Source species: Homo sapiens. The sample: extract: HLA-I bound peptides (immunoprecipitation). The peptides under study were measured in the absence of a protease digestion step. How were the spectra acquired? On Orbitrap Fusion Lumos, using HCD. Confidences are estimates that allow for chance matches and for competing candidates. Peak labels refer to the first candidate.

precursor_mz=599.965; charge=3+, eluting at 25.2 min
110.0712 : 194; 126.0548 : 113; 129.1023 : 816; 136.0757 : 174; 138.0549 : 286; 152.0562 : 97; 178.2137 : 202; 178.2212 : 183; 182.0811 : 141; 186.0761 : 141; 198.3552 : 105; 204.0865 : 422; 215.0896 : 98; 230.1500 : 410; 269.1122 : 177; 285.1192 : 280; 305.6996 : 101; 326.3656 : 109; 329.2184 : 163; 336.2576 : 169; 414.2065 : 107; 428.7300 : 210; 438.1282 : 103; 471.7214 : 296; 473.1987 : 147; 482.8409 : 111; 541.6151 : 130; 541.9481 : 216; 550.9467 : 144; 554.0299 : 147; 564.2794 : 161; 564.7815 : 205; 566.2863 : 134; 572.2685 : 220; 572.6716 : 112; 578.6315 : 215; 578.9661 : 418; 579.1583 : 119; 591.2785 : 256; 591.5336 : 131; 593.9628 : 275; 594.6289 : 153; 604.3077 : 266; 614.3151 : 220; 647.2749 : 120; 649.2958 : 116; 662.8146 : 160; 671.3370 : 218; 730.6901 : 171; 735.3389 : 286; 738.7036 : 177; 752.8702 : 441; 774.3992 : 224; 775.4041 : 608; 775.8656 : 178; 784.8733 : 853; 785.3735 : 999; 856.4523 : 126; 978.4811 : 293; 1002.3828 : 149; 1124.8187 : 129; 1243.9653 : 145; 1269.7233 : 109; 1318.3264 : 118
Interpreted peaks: y2 at 285.1192, y4 at 473.1987, y5 at 572.2685, y6 at 671.3370, y8 at 856.4523, y8^2 at 428.7300, y11^2 at 604.3077, y13^2 at 735.3389, y14^2 at 784.8733, y15^3 at 566.2863, b2 at 230.1500, b3 at 329.2184, b5 at 591.2785, b7^2 at 414.2065, b8^2 at 471.7214, b10^2 at 564.2794, y14-64^2 at 752.8702, y14-18^2 at 775.8656, precursor-64^3 at 578.6315, precursor-18^3 at 593.9628, immonium H at 110.0712, b10^2 isotope at 564.7815, precursor-64^3 isotope at 578.9661, y14^2 isotope at 785.3735
Candidate peptides:
1. TKVM[+15.9949]DVHDGKVVSTHE [99%]
Chemical formula: C75H124N22O27S
Theoretical neutral mass: 1796.8727 Da
Cleavages seen: 10 of 15
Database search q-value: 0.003
From protein: Keratin, type I cytoskeletal 14 (KRT14, P02533)
Protein positions: 450-465